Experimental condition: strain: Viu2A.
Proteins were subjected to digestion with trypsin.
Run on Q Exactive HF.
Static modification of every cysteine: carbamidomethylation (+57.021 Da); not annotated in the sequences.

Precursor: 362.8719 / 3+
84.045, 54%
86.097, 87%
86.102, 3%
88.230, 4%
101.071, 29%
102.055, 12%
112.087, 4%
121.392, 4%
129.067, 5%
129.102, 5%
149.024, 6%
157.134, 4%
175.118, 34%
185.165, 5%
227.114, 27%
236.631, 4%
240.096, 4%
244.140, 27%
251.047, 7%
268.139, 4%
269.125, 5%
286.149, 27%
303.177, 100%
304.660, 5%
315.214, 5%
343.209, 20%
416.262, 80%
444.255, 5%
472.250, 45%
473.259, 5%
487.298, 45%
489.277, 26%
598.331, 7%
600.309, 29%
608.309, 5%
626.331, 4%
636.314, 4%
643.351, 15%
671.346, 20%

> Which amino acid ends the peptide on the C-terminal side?
Arginine, i.e. R.

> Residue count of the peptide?
A total of 9 residues.

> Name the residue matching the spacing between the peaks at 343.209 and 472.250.
Difference 129.041, in line with glutamate (E) (residue mass 129.043).

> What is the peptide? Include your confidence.
SRVEQAIQR (prob. 99%)

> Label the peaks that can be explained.
y1+ = 175.118; y2+ = 303.177; y3+ = 416.262; y4+ = 487.298; b2+ = 244.140; b3+ = 343.209; b4+ = 472.250; b4++ = 236.631; b5+ = 600.309; b6+ = 671.346; y2-NH3+ = 286.149; y5-NH3+ = 598.331; b2-NH3+ = 227.114; a3+ = 315.214; a4+ = 444.255; a6+ = 643.351; immonium E-H2O = 84.045; immonium L/I = 86.097; immonium Q = 101.071; immonium E = 102.055; immonium R-NH3 = 112.087

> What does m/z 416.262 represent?
That peak, m/z 416.262, is y3+: the last 3 residues (IQR), charge 1+.

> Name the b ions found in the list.
b2, b3, b4, b5 and b6.